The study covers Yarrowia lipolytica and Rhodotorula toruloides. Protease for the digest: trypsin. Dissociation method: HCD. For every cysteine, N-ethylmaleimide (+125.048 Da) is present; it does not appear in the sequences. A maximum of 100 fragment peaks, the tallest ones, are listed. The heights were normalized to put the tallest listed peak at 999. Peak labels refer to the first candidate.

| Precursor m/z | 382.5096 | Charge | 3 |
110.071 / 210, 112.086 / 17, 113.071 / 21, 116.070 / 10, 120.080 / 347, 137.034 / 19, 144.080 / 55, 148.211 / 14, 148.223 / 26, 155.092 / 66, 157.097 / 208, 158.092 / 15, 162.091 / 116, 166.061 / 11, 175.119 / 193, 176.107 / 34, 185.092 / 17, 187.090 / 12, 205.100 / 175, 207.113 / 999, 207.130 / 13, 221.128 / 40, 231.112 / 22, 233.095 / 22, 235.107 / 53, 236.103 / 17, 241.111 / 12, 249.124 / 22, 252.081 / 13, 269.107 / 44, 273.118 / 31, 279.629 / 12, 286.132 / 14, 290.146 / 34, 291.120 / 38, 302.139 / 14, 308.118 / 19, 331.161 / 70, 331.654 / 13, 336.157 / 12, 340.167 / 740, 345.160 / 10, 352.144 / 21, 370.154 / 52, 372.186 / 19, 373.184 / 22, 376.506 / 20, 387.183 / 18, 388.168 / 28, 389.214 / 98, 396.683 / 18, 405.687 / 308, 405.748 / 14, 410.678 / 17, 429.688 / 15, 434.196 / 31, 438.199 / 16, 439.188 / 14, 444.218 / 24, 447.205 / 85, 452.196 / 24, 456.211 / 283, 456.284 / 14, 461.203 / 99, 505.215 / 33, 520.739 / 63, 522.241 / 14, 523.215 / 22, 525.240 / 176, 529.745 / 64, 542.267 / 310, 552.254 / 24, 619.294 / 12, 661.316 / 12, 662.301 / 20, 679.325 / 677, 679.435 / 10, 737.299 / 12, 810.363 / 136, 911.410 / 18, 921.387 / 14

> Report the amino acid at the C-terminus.
R, arginine.

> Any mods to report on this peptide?
Yes: oxidation on H6.

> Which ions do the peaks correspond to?
110.071	H immonium
112.086	R-NH3 immonium
120.080	F immonium
158.092	y1-NH3
175.119	y1
205.100	int(TM-CO)
207.113	a2
221.128	int(FT-CO)
231.112	int(FT-H2O)
233.095	int(TM)
235.107	b2
241.111	int(MH-CO)
249.124	int(FT)
269.107	int(MH)
273.118	y2-NH3
290.146	y2
291.120	int(HH[Oxidation])
331.161	y5-H2O(2+)
331.654	y5-NH3(2+)
336.157	b3
340.167	y5(2+)
370.154	b6-H2O(2+)
372.186	y3-NH3
376.506	p-H2O(3+)
389.214	y3
396.683	y6-H2O(2+)
405.687	y6(2+)
447.205	y7-H2O(2+)
456.211	y7(2+)
505.215	int(HH[Oxidation]VD)
520.739	y8-H2O(2+)
525.240	y4-NH3
529.745	y8(2+)
542.267	y4
661.316	y5-H2O
662.301	y5-NH3
679.325	y5
810.363	y6
911.410	y7

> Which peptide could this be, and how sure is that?
SFTMHH[Oxidation]VDR
Posterior probability: 0.99
Other contenders: none